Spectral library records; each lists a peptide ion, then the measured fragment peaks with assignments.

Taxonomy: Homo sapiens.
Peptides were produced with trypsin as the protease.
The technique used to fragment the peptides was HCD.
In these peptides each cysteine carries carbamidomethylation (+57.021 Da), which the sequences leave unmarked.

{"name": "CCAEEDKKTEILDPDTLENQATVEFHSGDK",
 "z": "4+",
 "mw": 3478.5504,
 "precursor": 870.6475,
 "data": [[243.109, 148, "internal NQ"], [256.128, 130], [274.121, 205], [301.095, 149], [314.135, 143, "internal PDT"], [321.068, 283, "b2"], [346.175, 65], [392.103, 188, "b3"], [406.192, 279, "y4"], [437.185, 162], [543.250, 296, "y5"], [682.792, 159, "b11^2+"], [690.321, 269, "y6"], [716.987, 73], [739.338, 245, "b12^2+"], [740.325, 66], [755.337, 122], [796.849, 467, "b13^2+"], [797.351, 642, "b20^3+"], [798.004, 77], [819.361, 466, "y7"], [838.391, 145, "y15^2+"], [848.401, 70], [850.385, 126], [855.389, 129], [861.397, 135], [861.883, 67], [862.380, 200], [866.640, 120], [866.889, 311], [867.134, 213], [879.429, 68], [891.902, 127], [892.406, 182], [902.888, 71, "b15^2+"], [903.385, 141, "b15^2+ M+1"], [918.434, 411, "y8"], [920.429, 69], [935.922, 195, "y17-NH3^2+"], [944.426, 376, "y17^2+"], [948.449, 116], [949.437, 157], [953.405, 232, "b16^2+"], [983.964, 208], [1001.457, 147, "y9-H2O"], [1002.453, 171, "y9-NH3"], [1009.944, 70, "b17^2+"], [1010.449, 200], [1011.469, 70], [1019.476, 999, "y9"], [1033.495, 127], [1072.483, 135], [1073.500, 68], [1074.477, 201, "b18^2+"], [1090.510, 636, "y10"], [1115.525, 150], [1131.990, 107], [1183.529, 65], [1186.542, 66], [1201.533, 70, "y11-NH3"], [1332.621, 163, "y12"], [1333.608, 133], [1461.656, 113, "y13"], [1462.657, 123, "y13 M+1"]]}
Confidence in the match: 0.99

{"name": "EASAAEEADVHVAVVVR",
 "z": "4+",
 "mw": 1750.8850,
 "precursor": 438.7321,
 "data": [[110.072, 531, "immonium H"], [116.072, 35], [120.082, 123], [129.103, 289], [130.051, 220], [130.087, 116], [131.082, 63, "internal AS-CO"], [136.077, 38], [142.065, 46], [143.118, 68], [145.098, 37], [147.114, 70], [155.082, 99], [158.093, 45, "y1-NH3"], [159.078, 56, "internal AS"], [169.060, 53], [175.121, 498, "y1"], [183.077, 102, "b2-H2O"], [183.150, 54], [185.092, 45], [185.166, 85], [201.089, 233, "b2"], [209.141, 111, "internal VH-CO"], [211.147, 75], [237.136, 369, "internal VH"], [241.083, 121], [270.111, 328, "b3-H2O"], [272.126, 103, "internal AAE"], [274.190, 64, "y2"], [295.143, 235], [313.548, 54], [323.138, 355], [333.193, 59], [341.148, 382, "b4-H2O"], [352.163, 84, "internal DVH"], [356.230, 65, "y3-NH3"], [373.260, 268, "y3"], [401.290, 230], [412.186, 93, "b5-H2O"], [422.954, 56], [423.205, 81, "internal ADVH"], [448.226, 73], [472.327, 244, "y4"], [476.226, 77], [543.364, 999, "y5"], [561.310, 73], [642.433, 819, "y6"], [762.330, 73], [779.498, 275, "y7"], [1081.648, 88], [1212.539, 73], [1660.417, 95]]}
Confidence in the match: 0.99

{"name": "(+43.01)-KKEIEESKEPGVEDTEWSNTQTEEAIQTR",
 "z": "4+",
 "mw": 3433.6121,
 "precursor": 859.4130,
 "data": [[276.166, 244, "y2"], [283.176, 96, "b2-NH3"], [310.176, 213], [339.128, 107], [383.191, 105, "internal EPGV"], [404.224, 581, "y3"], [428.178, 140], [472.206, 122], [498.220, 105, "internal PGVED"], [517.310, 473, "y4"], [572.797, 214, "b9^2+"], [588.346, 574, "y5"], [635.266, 165], [680.320, 117, "y12-H2O^2+"], [699.372, 154, "b12^2+"], [717.388, 609, "y6"], [728.308, 99], [787.367, 109, "b20^3+"], [788.036, 113], [828.410, 115, "y7-H2O"], [829.365, 91], [830.413, 196], [837.387, 98], [837.875, 149], [840.386, 137], [840.901, 89], [846.428, 664, "y7"], [850.391, 189], [850.898, 226], [851.150, 144], [855.153, 94, "parent-NH3^4+"], [901.448, 165], [914.941, 170], [936.448, 295, "b16^2+"], [947.477, 999, "y8"], [968.434, 117], [1008.477, 141], [1021.473, 103], [1029.486, 116, "b17^2+"], [1030.492, 144], [1055.481, 94], [1057.523, 103, "y9-H2O"], [1058.504, 162, "y9-NH3"], [1061.472, 90], [1064.495, 128, "b18-NH3^2+"], [1073.500, 139], [1075.539, 364, "y9"], [1081.513, 164], [1083.552, 153], [1101.560, 105], [1109.028, 96], [1109.507, 202], [1127.566, 91, "b9-NH3"], [1130.526, 136], [1138.005, 99], [1159.542, 158], [1172.533, 98], [1176.589, 129, "y10"], [1244.583, 107, "b21^2+"], [1289.567, 149], [1290.622, 171, "y11"], [1359.630, 116, "b23^2+"], [1377.661, 98, "y12"], [1407.605, 149]]}
Confidence in the match: 0.99

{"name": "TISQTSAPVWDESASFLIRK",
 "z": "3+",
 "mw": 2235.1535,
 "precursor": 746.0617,
 "data": [[101.072, 84, "immonium Q"], [105.067, 52], [110.072, 21], [120.081, 47, "immonium F"], [129.103, 33, "y1-H2O"], [130.087, 19, "y1-NH3"], [136.076, 46], [142.123, 44], [143.118, 44], [147.113, 41, "y1"], [159.092, 66, "immonium W"], [169.134, 98], [171.077, 28], [173.129, 30, "internal IS-CO"], [181.061, 39], [187.145, 999, "a2"], [197.129, 61, "b2-H2O"], [199.072, 36], [201.124, 40, "internal IS"], [215.139, 206, "b2"], [216.098, 159, "internal SQ"], [230.115, 21, "internal QT"], [242.114, 39], [282.109, 19], [299.135, 34, "internal SQT-H2O"], [300.121, 22], [302.171, 26, "b3"], [303.214, 54, "y2"], [317.145, 56, "internal SQT"], [368.156, 18], [383.207, 23, "internal PVW"], [386.168, 22], [416.296, 22, "y3"], [439.194, 29], [440.181, 19], [457.203, 44], [498.234, 55, "internal PVWD"], [529.382, 35, "y4"], [639.999, 17], [653.325, 34], [663.007, 19], [676.353, 66, "y11^2+"], [676.454, 27, "y5"], [725.887, 19, "y12^2+"], [763.485, 62, "y6"], [774.416, 322, "y13^2+"], [805.368, 24], [809.934, 96, "y14^2+"], [834.522, 42, "y7"], [853.453, 83, "y15^2+"], [894.971, 17, "y16-H2O^2+"], [895.464, 23, "y16-NH3^2+"], [903.975, 125, "y16^2+"], [905.493, 23], [921.552, 71, "y8"], [959.488, 32, "y17-NH3^2+"], [1002.512, 21, "y18-H2O^2+"], [1003.012, 40, "y18-NH3^2+"], [1011.519, 103, "y18^2+"], [1012.021, 153, "y18^2+ M+1"], [1050.598, 73, "y9"], [1165.624, 86, "y10"], [1351.707, 79, "y11"], [1547.825, 84, "y13"]]}
Confidence in the match: 0.99